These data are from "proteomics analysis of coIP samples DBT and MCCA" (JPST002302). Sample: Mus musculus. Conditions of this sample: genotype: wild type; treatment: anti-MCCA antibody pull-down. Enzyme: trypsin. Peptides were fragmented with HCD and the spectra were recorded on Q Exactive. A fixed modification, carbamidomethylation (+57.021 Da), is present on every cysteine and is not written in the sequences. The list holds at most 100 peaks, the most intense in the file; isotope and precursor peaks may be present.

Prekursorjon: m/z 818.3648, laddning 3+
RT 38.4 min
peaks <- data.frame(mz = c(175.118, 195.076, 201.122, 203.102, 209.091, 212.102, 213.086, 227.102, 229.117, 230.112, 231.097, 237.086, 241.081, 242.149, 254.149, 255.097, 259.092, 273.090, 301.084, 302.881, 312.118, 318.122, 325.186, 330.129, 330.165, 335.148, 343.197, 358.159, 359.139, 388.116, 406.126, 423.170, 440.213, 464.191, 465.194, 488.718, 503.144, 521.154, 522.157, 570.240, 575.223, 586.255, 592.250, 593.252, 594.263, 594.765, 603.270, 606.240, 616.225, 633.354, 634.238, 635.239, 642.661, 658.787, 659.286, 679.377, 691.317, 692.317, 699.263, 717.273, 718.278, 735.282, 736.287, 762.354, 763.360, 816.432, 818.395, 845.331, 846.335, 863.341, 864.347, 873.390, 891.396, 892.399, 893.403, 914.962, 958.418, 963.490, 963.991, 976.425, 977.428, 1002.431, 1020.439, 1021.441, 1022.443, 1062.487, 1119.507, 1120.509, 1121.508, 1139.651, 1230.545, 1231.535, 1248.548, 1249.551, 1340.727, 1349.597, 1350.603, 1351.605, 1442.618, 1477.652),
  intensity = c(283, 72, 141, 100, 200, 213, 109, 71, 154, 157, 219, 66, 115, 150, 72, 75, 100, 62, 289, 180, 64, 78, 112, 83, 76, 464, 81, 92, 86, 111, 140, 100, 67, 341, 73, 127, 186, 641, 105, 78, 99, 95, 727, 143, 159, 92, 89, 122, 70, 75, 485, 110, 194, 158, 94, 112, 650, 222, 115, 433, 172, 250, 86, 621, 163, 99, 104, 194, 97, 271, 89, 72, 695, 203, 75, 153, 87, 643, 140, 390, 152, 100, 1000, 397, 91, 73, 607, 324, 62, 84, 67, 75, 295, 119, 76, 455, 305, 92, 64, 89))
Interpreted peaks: 175.12 [y1] | 201.12 [int DL-28] | 203.10 [int TE-28] | 212.10 [int TQ-18] | 213.09 [int TE-18] | 229.12 [int DL] | 230.11 [int TQ] | 231.10 [int TE] | 241.08 [int EE-18] | 242.15 [int QL] | 255.10 [b2-64] | 259.09 [int EE] | 301.08 [b2-18] | 312.12 [int EEA-18] | 318.12 [y2-17] | 325.19 [int LTQ-18] | 330.13 [int EEA] | 330.17 [int DLT] | 335.15 [y2] | 343.20 [int LTQ] | 358.16 [int EVE] | 388.12 [b3-18] | 406.13 [b3] | 464.19 [y3] | 465.19 [y3 M+1] | 503.14 [b4-18] | 521.15 [b4] | 522.16 [b4 M+1] | 570.24 [b5-64] | 575.22 [y4-17] | 592.25 [y4] | 593.25 [y4 M+1] | 606.24 [a5] | 616.23 [b5-18] | 634.24 [b5] | 635.24 [b5 M+1] | 691.32 [y5] | 692.32 [y5 M+1] | 717.27 [b6-18] | 718.28 [b6-18 M+1] | 735.28 [b6] | 736.29 [b6 M+1] | 762.35 [y6] | 763.36 [y6 M+1] | 845.33 [b7-18] | 846.34 [b7-18 M+1] | 863.34 [b7] | 864.35 [b7 M+1] | 873.39 [y7-18] | 891.40 [y7] | 892.40 [y7 M+1] | 893.40 [y7 M+2] | 958.42 [b8-18] | 976.43 [b8] | 977.43 [b8 M+1] | 1002.43 [y8-18] | 1020.44 [y8] | 1021.44 [y8 M+1] | 1022.44 [y8 M+2] | 1119.51 [y9] | 1120.51 [y9 M+1] | 1121.51 [y9 M+2] | 1230.55 [y10-18] | 1248.55 [y10] | 1249.55 [y10 M+1] | 1349.60 [y11] | 1350.60 [y11 M+1] | 1351.61 [y11 M+2] | 1477.65 [y12]
Rank 1: [Acetyl]-M[Oxidation]ESDLTQLQTEVEEAVQECR - likely
Measured neutral mass: 2452.073 Da